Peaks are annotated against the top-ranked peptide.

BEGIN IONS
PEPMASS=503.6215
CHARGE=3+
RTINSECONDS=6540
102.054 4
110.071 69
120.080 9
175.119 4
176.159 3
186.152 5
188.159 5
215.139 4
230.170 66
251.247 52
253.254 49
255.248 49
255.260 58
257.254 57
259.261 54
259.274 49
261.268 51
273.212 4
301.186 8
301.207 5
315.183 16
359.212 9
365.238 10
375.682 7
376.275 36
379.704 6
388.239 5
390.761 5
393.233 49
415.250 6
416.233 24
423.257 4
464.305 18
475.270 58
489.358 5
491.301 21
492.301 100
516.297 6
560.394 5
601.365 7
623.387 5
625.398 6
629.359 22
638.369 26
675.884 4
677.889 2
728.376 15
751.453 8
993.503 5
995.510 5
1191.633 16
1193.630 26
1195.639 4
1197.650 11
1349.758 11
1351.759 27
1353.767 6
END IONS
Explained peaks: 492.301: b2, 110.071: imm H, 230.170: whole tag, 393.233: b1, 376.275: y1, 638.369: y3, 629.359: b3, 491.301: y2, 464.305: a2, 315.183: b3²⁺, 365.238: a1, 120.080: imm F, 751.453: y4, 601.365: a3, 379.704: b4²⁺, 102.054: imm E
Best match: [+229.1629]-YVHELFDK[+229.1629] [near certain, 99%]
Theoretical neutral mass: 1507.8441 Da; Precursor error: -0.9 ppm; Explained intensity: 39%; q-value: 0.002; Measured neutral mass: 1507.843 Da; Residues the ladder does not order: none

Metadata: Organism of origin: Mytilus galloprovincialis. Conditions of this sample: material: oocytes; multiplexed conditions: seawater control, DMSO 1.5 M, ethylene glycol 1.5 M, each cryoprotectant with flash freezing or monitored slow freezing; fraction: 5. Digestion was done with trypsin. The spectra were recorded on LTQ Orbitrap Elite.